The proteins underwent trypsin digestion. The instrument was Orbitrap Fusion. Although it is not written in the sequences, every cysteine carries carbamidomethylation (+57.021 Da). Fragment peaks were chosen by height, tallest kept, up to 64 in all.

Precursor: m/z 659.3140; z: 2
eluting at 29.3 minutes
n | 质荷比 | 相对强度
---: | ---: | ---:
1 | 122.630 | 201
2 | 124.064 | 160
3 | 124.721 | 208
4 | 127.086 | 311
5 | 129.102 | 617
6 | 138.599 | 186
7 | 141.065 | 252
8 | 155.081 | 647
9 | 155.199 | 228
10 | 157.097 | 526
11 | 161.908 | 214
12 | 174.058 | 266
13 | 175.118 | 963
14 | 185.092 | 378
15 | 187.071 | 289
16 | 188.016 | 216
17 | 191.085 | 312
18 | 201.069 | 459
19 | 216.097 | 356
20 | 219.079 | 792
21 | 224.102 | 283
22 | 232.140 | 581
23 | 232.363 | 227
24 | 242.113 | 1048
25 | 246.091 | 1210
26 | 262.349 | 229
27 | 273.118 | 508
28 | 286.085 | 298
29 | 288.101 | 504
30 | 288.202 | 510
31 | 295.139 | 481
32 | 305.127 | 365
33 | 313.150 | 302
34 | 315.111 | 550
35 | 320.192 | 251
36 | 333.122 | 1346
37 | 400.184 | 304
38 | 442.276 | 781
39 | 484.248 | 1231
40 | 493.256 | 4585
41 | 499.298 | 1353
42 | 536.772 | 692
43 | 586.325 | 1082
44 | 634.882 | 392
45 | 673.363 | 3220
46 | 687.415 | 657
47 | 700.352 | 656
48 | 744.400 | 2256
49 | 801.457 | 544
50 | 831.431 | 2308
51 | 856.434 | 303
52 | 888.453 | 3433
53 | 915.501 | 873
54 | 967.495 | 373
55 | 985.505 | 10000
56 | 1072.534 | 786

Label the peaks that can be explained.
ion	m/z
y1 +R	175.118
y2 +G	232.140
y4 +PL	442.276
y5 +G	499.298
y6 +S	586.325
y7 +S	673.363
y8 +A	744.400
y9 +S	831.431
y10 +G	888.453
y11 +P	985.505
y11 2+	493.256
y12 +S	1072.534
y12 2+	536.772
b3 +GGM	246.091
b4 +S	333.122
y11-H2O	967.495
y11-H2O 2+	484.248
b4-H2O	315.111
a4	305.127
int(PG-CO)	127.086
int(PG)	155.081
int(SP-CO)	157.097
int(SP)	185.092
int(MS-CO)	191.085
int(MS-H2O)	201.069
int(GSA)	216.097
int(MS)	219.079
int(SPG-H2O)	224.102
int(SPG)	242.113
int(PGSA)	313.150
int(PGSAS)	400.184

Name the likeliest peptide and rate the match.
GGMSPGSASSGPLGR 0.99

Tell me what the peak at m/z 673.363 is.
m/z 673.363: y7, the last 7 residues (SSGPLGR), charge 1+.

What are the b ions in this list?
b3 and b4.

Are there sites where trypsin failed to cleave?
None were missed.